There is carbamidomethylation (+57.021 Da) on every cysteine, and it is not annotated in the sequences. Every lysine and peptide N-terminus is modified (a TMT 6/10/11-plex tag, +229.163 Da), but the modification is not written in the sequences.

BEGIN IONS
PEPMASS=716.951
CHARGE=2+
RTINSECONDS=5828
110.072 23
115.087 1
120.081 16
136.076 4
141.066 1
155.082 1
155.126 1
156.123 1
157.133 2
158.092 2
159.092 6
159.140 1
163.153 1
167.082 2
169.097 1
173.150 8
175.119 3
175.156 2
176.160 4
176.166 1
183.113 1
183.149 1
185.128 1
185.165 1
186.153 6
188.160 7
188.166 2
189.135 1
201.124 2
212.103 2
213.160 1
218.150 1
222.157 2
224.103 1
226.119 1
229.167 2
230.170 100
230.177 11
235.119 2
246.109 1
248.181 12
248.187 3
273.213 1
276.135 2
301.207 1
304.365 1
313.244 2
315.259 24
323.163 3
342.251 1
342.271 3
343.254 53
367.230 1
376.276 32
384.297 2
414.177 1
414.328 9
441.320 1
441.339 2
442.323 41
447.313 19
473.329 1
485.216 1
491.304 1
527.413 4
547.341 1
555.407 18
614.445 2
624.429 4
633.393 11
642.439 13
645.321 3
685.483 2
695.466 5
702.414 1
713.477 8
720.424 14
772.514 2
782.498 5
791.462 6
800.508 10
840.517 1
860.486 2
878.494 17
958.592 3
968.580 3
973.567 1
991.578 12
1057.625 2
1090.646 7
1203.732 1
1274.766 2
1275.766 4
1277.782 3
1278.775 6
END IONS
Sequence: LVISASWAK [near certain, 99%]
Formula: C62[13C]8H115N13[15N]2O16
Calculated monoisotopic mass: 1431.8855 Da
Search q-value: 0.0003
Source protein: Exocyst complex component 4 (EXOC4, Q96A65)
Position in protein: 633-641
Neutral mass: 1431.887 Da
Explained peaks:
* 230.170 = whole tag
* 343.254 = b1
* 442.323 = b2
* 376.276 = y1
* 315.259 = a1
* 447.313 = y2
* 555.407 = b3
* 878.494 = y6
* 720.424 = y4
* 642.439 = b4
* 991.578 = y7
* 633.393 = y3
* 800.508 = b6
* 414.328 = a2
* 713.477 = b5
* 1090.646 = y8
* 159.092 = imm(W)
* 791.462 = y5
* 695.466 = b5-H2O
* 782.498 = b6-H2O
* 624.429 = b4-H2O
* 527.413 = a3
* 968.580 = b7-H2O
* 685.483 = a5
* 860.486 = y6-H2O
* 1057.625 = b8
* 201.124 = int(IS)
* 772.514 = a6
* 614.445 = a4
* 185.165 = int(VI-CO)
* 973.567 = y7-H2O
* 702.414 = y4-H2O
* 246.109 = int(SAS)
* 213.160 = int(VI)
* 183.113 = int(IS-H2O)

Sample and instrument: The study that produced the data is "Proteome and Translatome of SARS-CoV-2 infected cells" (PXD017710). This sample is of Homo sapiens origin. Conditions of this sample: run type: fraction series; material: cells; fraction: 8. Cleavage enzyme: trypsin. Which instrument and fragmentation? Q Exactive HF and HCD.